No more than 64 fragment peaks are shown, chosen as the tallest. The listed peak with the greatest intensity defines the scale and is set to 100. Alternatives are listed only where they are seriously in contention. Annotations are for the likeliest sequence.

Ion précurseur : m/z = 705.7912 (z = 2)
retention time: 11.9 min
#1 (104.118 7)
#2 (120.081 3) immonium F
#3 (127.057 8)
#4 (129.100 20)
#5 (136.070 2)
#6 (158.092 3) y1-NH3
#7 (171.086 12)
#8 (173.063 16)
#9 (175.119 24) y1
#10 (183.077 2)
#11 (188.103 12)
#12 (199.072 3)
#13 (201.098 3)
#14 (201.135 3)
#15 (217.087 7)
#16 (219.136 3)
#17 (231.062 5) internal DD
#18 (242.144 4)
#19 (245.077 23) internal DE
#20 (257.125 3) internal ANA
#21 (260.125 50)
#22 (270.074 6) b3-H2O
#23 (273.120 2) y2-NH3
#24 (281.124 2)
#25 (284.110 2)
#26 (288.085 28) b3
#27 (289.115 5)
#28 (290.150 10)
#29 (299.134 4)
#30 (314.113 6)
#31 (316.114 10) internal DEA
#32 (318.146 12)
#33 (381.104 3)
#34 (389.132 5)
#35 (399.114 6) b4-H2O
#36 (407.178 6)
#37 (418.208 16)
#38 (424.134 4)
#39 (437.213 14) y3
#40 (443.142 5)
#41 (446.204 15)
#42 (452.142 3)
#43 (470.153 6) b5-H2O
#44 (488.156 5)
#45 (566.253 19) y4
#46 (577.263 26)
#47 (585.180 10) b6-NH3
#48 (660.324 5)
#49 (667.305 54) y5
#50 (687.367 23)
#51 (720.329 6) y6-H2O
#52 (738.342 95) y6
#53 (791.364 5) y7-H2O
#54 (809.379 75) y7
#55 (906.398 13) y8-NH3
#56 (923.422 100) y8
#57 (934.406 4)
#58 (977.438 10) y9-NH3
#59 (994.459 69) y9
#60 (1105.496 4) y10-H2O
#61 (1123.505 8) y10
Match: GDDEANAATEFDR
Assignment confidence: 99%
Alternatives: none close
Mods: none | Formula: C56H83N17O26 | Monoisotopic mass: 1409.5695 Da | Error: -1.2 ppm | Bond coverage: 9 of 12 | Precursor neutral mass: 1409.568 Da | Order not shown by the fragments: G1-D3, F11-D12

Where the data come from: The protein sample was treated with trypsin for digestion.